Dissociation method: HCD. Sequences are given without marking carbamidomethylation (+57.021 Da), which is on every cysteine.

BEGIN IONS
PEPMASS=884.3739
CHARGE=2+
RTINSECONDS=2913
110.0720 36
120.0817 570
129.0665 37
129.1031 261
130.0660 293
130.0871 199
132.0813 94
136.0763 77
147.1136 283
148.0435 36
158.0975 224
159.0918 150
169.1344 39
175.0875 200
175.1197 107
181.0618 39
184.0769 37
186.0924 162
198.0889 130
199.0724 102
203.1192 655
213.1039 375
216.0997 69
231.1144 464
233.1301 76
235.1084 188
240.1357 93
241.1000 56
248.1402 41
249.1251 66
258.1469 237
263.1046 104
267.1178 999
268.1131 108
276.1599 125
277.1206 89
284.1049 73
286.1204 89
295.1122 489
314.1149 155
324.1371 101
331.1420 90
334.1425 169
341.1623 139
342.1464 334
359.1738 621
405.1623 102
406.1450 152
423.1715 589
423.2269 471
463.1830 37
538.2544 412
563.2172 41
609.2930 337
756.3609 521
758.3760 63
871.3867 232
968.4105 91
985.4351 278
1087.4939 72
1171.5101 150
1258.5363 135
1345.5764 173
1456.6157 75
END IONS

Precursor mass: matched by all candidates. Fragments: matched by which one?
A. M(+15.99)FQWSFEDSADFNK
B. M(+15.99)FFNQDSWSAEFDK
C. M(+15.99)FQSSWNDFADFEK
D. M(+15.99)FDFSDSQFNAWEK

The answer is M(+15.99)FQSSWNDFADFEK, option C.

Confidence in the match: confident, 99%
Peak labels:
147.1136,y1 +K
276.1599,y2 +E
423.2269,y3 +F
538.2544,y4 +D
609.2930,y5 +A
756.3609,y6 +F
871.3867,y7 +D
985.4351,y8 +N
1171.5101,y9 +W
1258.5363,y10 +S
1345.5764,y11 +S
295.1122,b2 +M(+15.99)F
423.1715,b3 +Q
129.1031,y1-H2O
130.0871,y1-NH3
258.1469,y2-H2O
968.4105,y8-NH3
1456.6157,y12-NH3
231.1144,b2-CH4SO
359.1738,b3-CH4SO
405.1623,b3-H2O
406.1450,b3-NH3
267.1178,a2
198.0889,internal-QS-H2O
216.0997,internal-QS
235.1084,internal-DF-CO
249.1251,internal-FE-CO
263.1046,internal-DF
277.1206,internal-FE
334.1425,internal-DFA
463.1830,internal-ADFE
120.0817,F immonium
159.0918,W immonium